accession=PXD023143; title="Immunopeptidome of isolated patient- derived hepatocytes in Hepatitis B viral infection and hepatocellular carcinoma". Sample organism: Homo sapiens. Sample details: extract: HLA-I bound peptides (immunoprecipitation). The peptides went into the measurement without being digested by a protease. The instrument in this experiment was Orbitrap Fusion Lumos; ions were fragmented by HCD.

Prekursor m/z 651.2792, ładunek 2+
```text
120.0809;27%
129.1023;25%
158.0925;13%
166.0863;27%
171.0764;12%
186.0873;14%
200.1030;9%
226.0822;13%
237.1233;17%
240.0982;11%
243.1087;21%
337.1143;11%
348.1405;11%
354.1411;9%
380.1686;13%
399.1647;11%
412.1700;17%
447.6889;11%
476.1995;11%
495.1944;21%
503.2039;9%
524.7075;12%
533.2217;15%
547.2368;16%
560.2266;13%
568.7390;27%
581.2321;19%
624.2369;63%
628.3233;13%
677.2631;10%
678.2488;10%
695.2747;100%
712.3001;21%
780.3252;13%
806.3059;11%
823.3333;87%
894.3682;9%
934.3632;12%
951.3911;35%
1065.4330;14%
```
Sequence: DAATCFVDAGNAF
Match probability: 90%
Alternatives: none
Modifications: none | Elemental formula: C56H80N14O20S | Theoretical neutral mass: 1300.5394 Da | Explained intensity: 31% | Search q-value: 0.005 | Observed mass: 1300.544 Da
Labelled peaks:
y1 +F 166.0863
y2 +A 237.1233
b8 823.3333
b9 +A 894.3682
b10 +G 951.3911
b11 +N 1065.4330
b3-H2O 240.0982
int. AGN 243.1087
F immonium 120.0809